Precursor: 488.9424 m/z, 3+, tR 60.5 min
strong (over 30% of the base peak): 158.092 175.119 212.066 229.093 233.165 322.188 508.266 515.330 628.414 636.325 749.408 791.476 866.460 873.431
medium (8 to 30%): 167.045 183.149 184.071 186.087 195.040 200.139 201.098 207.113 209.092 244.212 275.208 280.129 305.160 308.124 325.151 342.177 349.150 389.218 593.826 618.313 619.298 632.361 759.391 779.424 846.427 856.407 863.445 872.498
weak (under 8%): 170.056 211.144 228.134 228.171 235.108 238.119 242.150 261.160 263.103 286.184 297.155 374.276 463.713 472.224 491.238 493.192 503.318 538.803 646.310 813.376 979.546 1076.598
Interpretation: FIQPISFEEVKK (90%)
Mods: none; Share of listed intensity explained: 15%; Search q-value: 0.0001; Neutral mass: 1463.805 Da
Identified fragments: 275.208 = y2, 374.276 = y3, 503.318 = y4, 632.361 = y5, 779.424 = y6, 866.460 = y7, 979.546 = y8, 1076.598 = y9, 538.803 = y9^2, 261.160 = b2, 389.218 = b3, 593.826 = y10-H2O^2, 233.165 = a2
Probable second peptide in the scan: NNLQWFR, charge 2, m/z 489.25; its peaks: 175.119 = y1, 229.093 = b2, 322.188 = y2, 342.177 = b3, 508.266 = y3, 636.325 = y4, 749.408 = y5

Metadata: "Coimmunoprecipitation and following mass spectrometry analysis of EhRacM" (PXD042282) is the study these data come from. Origin (species): Entamoeba histolytica HM-1:IMSS. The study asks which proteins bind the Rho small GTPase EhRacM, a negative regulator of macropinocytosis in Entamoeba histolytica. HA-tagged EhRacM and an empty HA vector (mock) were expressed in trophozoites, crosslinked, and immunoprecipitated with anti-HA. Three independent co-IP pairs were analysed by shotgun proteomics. The sample: strain: HM-1:IMSS; material: trophozoites; genotype: empty vector (pEhEx-HA mock); treatment: DSP crosslinking; medium: BIS medium; extract: anti-HA co-immunoprecipitation eluate. The protein sample was treated with trypsin for digestion. Note that the instrument was Orbitrap Fusion Lumos.